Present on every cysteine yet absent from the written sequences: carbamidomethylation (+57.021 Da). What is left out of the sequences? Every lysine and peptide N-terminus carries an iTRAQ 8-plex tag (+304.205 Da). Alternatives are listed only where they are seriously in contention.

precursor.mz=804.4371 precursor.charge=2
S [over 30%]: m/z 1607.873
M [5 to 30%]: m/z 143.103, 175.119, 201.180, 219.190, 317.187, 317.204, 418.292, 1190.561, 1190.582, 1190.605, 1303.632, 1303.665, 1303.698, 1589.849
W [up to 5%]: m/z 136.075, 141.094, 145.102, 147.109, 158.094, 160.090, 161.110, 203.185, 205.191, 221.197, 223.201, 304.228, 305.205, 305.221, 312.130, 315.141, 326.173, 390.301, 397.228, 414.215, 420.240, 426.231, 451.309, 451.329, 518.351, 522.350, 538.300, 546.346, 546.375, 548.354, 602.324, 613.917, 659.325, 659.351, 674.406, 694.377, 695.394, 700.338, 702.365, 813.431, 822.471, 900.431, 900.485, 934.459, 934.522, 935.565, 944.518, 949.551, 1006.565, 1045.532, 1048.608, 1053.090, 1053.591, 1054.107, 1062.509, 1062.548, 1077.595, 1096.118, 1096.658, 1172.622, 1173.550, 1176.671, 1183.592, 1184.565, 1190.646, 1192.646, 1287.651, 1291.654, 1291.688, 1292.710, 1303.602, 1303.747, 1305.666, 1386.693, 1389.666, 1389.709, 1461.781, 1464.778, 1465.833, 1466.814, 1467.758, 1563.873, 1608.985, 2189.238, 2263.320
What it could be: {"LQQFQGAVDAAR": "99%"}
PTMs: only the fixed ones
Elemental formula: C63[13C]7H114N21[15N]O21
Monoisotopic mass: 1606.8734 Da
Error: -8.6 ppm
Intensity explained: 41%
Bonds covered: 9 of 11
Measured neutral mass: 1606.860 Da
Explained peaks: 158.094 -> y1-NH3, 175.119 -> y1, 390.301 -> a1, 414.215 -> y4-H2O, 418.292 -> b1, 518.351 -> a2, 546.346 -> b2, 602.324 -> y6, 659.351 -> y7, 674.406 -> b3, 934.459 -> y9, 949.551 -> b5, 1006.565 -> b6, 1062.548 -> y10, 1077.595 -> b7, 1173.550 -> y11-NH3, 1176.671 -> b8, 1190.582 -> y11, 1291.688 -> b9, 1607.873 -> precursor

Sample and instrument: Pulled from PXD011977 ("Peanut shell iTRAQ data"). Taxon: Arachis hypogaea. The sample: run type: fraction series; material: shell; extract: high-pH reversed-phase peptide fraction; itraq channels: mixed treatment conditions. Digestion enzyme: trypsin. Acquisition instrument: TripleTOF 5600.